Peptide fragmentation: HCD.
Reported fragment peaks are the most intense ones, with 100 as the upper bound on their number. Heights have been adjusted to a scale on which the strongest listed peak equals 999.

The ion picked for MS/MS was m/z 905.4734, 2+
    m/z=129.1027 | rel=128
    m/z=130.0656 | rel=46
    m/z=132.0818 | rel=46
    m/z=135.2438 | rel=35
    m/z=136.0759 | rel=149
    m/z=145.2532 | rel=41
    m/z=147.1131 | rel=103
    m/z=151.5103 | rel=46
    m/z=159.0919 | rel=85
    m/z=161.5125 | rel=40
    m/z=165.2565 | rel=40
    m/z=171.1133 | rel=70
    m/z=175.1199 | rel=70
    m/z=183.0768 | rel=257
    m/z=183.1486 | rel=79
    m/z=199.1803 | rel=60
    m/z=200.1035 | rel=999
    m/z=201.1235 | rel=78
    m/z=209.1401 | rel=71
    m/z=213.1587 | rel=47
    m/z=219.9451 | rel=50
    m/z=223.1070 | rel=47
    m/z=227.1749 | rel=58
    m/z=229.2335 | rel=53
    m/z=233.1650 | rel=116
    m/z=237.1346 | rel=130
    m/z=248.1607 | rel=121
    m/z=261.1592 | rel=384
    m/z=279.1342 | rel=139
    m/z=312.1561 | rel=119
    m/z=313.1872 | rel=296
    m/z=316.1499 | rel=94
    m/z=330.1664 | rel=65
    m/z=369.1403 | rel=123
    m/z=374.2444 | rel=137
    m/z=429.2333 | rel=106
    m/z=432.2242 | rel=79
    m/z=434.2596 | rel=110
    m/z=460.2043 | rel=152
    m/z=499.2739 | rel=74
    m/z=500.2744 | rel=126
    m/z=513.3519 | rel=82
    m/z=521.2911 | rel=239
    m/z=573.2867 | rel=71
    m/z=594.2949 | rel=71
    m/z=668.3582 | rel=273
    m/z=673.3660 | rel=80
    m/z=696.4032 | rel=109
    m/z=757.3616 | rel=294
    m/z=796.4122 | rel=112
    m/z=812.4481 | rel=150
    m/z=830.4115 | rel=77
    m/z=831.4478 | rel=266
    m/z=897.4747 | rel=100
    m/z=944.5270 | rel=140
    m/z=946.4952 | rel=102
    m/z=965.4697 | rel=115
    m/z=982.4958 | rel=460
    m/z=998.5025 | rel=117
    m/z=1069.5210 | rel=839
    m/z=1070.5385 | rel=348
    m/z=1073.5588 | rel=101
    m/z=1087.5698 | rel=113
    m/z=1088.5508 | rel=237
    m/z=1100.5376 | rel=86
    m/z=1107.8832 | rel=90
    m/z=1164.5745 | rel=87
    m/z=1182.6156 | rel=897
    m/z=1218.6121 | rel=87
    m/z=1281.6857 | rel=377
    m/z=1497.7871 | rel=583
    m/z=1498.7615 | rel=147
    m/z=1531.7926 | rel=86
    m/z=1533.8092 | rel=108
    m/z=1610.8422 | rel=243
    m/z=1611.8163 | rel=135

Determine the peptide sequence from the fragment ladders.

The neutral mass calculated from the precursor m/z 905.4734 and charge 2+ is 1808.932 Da.

With water plus a proton (19.018) as the starting point, the y ladder from the C-terminus reads:
y1 147.1131: +128.0953 = K
y2 248.1607: +101.0476 = T
y(n) 434.2596: +186.0989 = a gap that fits W, or S + V (order open)
y(n) 521.2911: +87.0315 = S
y(n) 668.3582: +147.0671 = F
y(n) 796.4122: +128.0540 = Q
y(n) 982.4958: +186.0836 = W
y(n) 1069.5210: +87.0252 = S
y(n) 1182.6156: +113.0946 = L/I
y(n) 1281.6857: +99.0701 = V
y(n) 1610.8422: +329.1565 = unidentified residues
Remaining mass between the last y ion and MH+: 199.10 = a gap that fits A + Q (order open)

We read the b series from the N-terminus, starting from a proton (1.007):
b2 200.1035: +199.0962 = a gap that fits A + Q (order open)
b3 313.1872: +113.0837 = L/I

Joining the ladders at b 313.1872 and y 1281.6857: 216.07 = a gap that fits D + T, or E + S (order open)

Together the steps give [199.0962 Da]L[216.07 Da]VLSWQFS[186.0989 Da]TK, with each open stretch written as its mass. I and L are not distinguished.

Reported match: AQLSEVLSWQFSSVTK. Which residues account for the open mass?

AQ weighs 199.096, for the gap of 199.0962.
SE weighs 216.075, for the gap of 216.07.
SV weighs 186.100, for the gap of 186.0989.
Peptide mass: 1808.931 Da (calculated).

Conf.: high, 99%
Peaks accounted for: {"y1-H2O": 129.1027, "y1": 147.1131, "imm W": 159.0919, "b2-NH3": 183.0768, "b2": 200.1035, "int(LS)": 201.1235, "int(VL)": 213.1587, "y2": 248.1607, "int(LSE-H2O)": 312.1561, "b3": 313.1872, "int(SEV)": 316.1499, "int(LSE)": 330.1664, "int(LSEV)": 429.2333, "y4": 434.2596, "y5": 521.2911, "y6": 668.3582, "y7": 796.4122, "y8-NH3": 965.4697, "y8": 982.4958, "y9": 1069.5210, "y10": 1182.6156, "y11": 1281.6857, "y14": 1610.8422}